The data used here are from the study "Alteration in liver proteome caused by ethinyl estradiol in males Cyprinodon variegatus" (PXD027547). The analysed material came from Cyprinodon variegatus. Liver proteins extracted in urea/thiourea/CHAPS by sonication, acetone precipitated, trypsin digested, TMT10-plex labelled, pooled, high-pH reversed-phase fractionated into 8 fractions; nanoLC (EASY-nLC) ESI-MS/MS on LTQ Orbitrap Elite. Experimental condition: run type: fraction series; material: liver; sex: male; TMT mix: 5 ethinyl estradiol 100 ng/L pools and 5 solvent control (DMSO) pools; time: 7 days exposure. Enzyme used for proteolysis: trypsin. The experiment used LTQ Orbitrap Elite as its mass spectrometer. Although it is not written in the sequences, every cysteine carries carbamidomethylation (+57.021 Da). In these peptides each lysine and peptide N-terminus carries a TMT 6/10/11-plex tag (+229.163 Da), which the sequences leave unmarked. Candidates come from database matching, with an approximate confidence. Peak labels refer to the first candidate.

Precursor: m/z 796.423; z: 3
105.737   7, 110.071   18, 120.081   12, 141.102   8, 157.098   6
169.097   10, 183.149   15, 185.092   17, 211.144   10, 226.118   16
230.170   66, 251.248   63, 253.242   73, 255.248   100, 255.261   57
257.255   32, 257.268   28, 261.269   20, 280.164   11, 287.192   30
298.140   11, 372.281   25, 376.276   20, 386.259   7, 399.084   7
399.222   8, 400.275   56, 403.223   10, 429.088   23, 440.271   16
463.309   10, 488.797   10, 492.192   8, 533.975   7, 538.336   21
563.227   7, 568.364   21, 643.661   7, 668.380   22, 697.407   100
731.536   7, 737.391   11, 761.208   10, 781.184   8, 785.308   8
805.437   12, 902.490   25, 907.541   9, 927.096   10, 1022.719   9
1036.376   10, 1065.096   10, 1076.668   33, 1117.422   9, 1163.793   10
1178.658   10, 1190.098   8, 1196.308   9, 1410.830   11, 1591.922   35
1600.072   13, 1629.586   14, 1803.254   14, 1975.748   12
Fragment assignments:
immonium H	110.07
immonium F	120.08
tag ion	230.17
b1	287.19
int. PAE	298.14
a2	372.28
y1	376.28
b2	400.28
y4^2	403.22
int. PSFC	492.19
b4	568.36
y3	668.38
b5	697.41
y4	805.44
y5	902.49
b7	907.54
b10	1178.66
Leading candidate: GIPAEPLSPSFCPHEYK (high, 99%)
PTMs: only the fixed ones
Molecular formula: C104[13C]8H169N23[15N]2O30S
Explained intensity: 35%
Cleavages seen: 10 of 16
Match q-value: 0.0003